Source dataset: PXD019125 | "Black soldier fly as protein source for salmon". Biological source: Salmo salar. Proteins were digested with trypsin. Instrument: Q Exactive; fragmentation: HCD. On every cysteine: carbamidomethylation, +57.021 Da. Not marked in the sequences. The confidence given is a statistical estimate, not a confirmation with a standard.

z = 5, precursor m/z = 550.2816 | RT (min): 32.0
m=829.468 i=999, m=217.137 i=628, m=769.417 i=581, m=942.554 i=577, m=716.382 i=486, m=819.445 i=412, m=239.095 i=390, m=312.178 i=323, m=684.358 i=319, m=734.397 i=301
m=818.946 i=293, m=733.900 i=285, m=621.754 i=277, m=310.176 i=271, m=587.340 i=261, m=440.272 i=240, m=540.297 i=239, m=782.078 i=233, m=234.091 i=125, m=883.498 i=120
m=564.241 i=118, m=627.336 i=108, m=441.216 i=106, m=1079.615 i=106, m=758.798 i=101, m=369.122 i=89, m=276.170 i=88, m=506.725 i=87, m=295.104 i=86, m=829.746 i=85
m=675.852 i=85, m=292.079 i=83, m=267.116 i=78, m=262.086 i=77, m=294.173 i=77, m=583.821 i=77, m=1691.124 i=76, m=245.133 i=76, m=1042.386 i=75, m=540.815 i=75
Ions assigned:
y(2) +HR: 312.18
y(3) +K: 440.27
y(4) +F: 587.34
y(4) 2+: 294.17
y(5) +E: 716.38
y(6) +L: 829.47
y(7) +I: 942.55
y(8) +H: 1079.62
y(9) 2+ +S: 583.82
y(10) 2+ +S: 627.34
y(11) 2+ +N: 684.36
y(12) 2+ +V: 733.90
y(13) 2+ +A: 769.42
y(14) 2+ +V: 818.95
b(2) +IM: 245.13
y(11)-NH3 2+: 675.85
a(2): 217.14
int(CT-CO): 234.09
int(CT): 262.09
int(FK): 276.17
int(MC): 292.08
y(12) 2+ iso1: 734.40
y(14) 2+ iso1: 819.45
What it could be:
* IMCTNSEFKVAVNSSHILEFKHR | confident
Calculated mass: 2746.3683 Da; Protein's organism: Salmo salar